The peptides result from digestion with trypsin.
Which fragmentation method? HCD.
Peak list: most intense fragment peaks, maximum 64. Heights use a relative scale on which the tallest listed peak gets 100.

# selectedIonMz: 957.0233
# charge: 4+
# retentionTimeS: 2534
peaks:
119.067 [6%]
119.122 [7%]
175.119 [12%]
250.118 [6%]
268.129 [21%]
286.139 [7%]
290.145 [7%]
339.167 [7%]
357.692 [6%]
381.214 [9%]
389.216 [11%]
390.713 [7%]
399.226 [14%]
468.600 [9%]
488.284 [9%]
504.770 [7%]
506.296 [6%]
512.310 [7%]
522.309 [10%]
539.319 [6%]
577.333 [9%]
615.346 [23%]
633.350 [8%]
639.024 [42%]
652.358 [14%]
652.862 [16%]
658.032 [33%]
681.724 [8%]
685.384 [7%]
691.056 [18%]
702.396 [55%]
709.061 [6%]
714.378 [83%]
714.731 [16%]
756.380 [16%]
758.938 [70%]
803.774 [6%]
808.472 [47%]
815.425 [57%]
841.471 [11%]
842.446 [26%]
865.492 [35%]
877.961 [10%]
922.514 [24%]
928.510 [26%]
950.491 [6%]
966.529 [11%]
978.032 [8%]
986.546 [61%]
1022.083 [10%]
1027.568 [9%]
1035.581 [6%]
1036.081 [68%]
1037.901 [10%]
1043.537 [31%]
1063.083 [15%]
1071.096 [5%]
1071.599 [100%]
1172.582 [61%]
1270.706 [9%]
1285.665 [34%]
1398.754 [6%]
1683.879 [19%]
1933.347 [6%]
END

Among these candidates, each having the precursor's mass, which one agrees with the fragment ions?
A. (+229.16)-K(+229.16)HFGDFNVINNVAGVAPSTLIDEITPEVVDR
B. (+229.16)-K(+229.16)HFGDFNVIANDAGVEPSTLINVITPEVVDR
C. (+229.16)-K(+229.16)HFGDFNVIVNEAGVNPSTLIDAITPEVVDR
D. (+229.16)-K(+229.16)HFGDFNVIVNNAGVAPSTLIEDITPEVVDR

The answer is D. Matched b and y ions stand at 32 for A, 17 for B, 20 for C and 37 for D.

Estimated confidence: almost certain, 99%
Marked peaks:
175.12: y1
268.13: PST-18 internal
286.14: PST internal
290.15: y2
357.69: y6^2+
389.22: y3
399.23: PSTL internal
468.60: b8^3+
488.28: y4
506.30: b9^3+
512.31: PSTLI internal
522.31: b5^2+
539.32: b10^3+
577.33: b11^3+
615.35: b12^3+
639.02: b13^3+
652.86: b7^2+
658.03: b14^3+
691.06: b15^3+
702.40: b8^2+
714.38: y6
714.73: b16^3+
758.94: b9^2+
808.47: b10^2+
815.43: y7
842.45: y15^2+
865.49: b11^2+
877.96: y16^2+
922.51: b12^2+
928.51: y8
966.53: b23^3+
978.03: b14-17^2+
986.55: b14^2+
1027.57: b15-17^2+
1036.08: b15^2+
1037.90: b25^3+
1043.54: y9
1063.08: b16-17^2+
1071.60: b16^2+
1172.58: y10
1270.71: b20^2+
1285.67: y11
1398.75: y12
1683.88: y15